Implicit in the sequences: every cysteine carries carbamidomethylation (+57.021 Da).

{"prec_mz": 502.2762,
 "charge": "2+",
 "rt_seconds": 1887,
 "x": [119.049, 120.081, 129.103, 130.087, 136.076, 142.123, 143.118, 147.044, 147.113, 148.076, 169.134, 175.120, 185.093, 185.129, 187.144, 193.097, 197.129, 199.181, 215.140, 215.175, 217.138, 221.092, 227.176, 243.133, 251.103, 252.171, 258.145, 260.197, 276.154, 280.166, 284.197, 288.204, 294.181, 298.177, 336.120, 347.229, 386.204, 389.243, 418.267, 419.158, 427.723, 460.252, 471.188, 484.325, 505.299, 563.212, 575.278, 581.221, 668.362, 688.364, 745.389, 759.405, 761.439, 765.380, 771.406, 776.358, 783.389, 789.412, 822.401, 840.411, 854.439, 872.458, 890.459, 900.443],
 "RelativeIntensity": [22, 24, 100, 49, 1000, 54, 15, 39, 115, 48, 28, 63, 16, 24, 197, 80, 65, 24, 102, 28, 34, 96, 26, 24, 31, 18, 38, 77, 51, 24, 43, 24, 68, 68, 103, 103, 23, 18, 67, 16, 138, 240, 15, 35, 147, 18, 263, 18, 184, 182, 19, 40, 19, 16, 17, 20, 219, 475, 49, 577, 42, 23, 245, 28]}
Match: ITTLDGVER
P(correct): 99%
Formula: C42H74N12O16; Calculated monoisotopic mass: 1002.5346 Da; Mass error: +3.3 ppm; Matched intensity: 32%; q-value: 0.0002; Neutral mass: 1002.538 Da; Order not shown by the fragments: G6-E8
Fragment ions: 175.120: y1, 187.144: a2, 197.129: b2-H2O, 215.140: b2, 298.177: b3-H2O, 386.204: y3-NH3, 460.252: y4, 575.278: y5, 688.364: y6, 771.406: y7-H2O, 789.412: y7, 890.459: y8

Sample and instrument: Sample: Moorella thermoacetica ATCC 39073. Sample conditions: strain: ATCC 39073. For digestion, trypsin was used. Acquisition: HCD on Orbitrap Fusion Lumos.